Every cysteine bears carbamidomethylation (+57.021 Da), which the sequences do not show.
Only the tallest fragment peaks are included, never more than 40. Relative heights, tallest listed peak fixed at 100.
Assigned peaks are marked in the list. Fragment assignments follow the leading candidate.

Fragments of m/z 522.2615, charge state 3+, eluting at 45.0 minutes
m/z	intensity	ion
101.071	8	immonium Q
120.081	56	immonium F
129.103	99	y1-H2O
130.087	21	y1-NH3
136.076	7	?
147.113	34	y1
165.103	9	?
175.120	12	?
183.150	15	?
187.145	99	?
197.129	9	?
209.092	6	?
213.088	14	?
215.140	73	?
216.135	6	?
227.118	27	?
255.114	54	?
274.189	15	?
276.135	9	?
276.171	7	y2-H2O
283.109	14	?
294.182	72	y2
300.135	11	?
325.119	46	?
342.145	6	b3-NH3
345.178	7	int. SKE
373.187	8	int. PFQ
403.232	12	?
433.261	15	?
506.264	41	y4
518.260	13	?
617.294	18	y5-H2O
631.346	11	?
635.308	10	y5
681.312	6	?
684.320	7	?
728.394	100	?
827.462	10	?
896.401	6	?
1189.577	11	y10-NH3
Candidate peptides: {"NPFQLDSKEPDFK": "probable"}
Error: +3.7 ppm
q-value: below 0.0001
Residues the ladder does not order: N1-K8, P10-D11
Further peaks fit a co-eluting peptide: TLVPIDEVR (2+, m/z 521.30): 175.120: y1, 215.140: b2, 274.189: y2, 403.232: y3, 518.260: y4, 631.346: y5, 728.394: y6, 827.462: y7

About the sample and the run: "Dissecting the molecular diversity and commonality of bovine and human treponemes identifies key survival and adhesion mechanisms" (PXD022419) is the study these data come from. Recorded for this sample: material: cell pellet. The protease here was trypsin. These spectra were measured on Q Exactive.